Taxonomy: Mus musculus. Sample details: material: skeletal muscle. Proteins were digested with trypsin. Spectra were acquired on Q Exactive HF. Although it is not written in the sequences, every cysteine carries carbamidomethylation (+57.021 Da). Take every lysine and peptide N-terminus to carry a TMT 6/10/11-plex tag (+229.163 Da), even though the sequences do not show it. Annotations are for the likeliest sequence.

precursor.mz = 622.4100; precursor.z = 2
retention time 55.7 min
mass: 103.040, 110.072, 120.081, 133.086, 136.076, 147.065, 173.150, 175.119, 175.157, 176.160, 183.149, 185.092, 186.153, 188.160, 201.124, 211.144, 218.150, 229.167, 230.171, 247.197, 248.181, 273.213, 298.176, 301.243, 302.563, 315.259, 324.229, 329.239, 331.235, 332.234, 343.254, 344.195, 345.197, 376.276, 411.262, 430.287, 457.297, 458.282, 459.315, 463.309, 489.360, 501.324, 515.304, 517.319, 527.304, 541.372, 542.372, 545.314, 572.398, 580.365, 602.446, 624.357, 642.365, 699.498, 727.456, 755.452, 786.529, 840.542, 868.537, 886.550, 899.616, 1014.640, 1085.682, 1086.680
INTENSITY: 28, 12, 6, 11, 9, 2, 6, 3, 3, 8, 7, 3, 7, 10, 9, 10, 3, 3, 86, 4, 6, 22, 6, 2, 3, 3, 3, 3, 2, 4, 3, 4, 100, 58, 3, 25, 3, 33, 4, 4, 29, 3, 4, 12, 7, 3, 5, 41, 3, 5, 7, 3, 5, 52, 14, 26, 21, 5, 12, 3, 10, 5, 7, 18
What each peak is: {"376.276": "y1", "489.360": "y2", "602.446": "y3", "699.498": "y4", "786.529": "y5", "899.616": "y6", "345.197": "b1", "458.282": "b2", "545.314": "b3", "642.365": "b4", "755.452": "b5", "868.537": "b6", "527.304": "b3-H2O", "624.357": "b4-H2O", "430.287": "a2", "517.319": "a3", "727.456": "a5", "840.542": "a6", "183.149": "internal PL-CO", "185.092": "internal SP", "201.124": "internal IS", "211.144": "internal PL", "298.176": "internal ISP", "324.229": "internal PLL", "411.262": "internal ISPL", "230.171": "intact tag"}
Proposed sequence: DISPLLK 0.98
Modifications: only the fixed ones
Monoisotopic mass: 1242.7953 Da
Precursor error: +8.1 ppm
Bond coverage: 6 of 6
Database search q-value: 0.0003
Precursor neutral mass: 1242.805 Da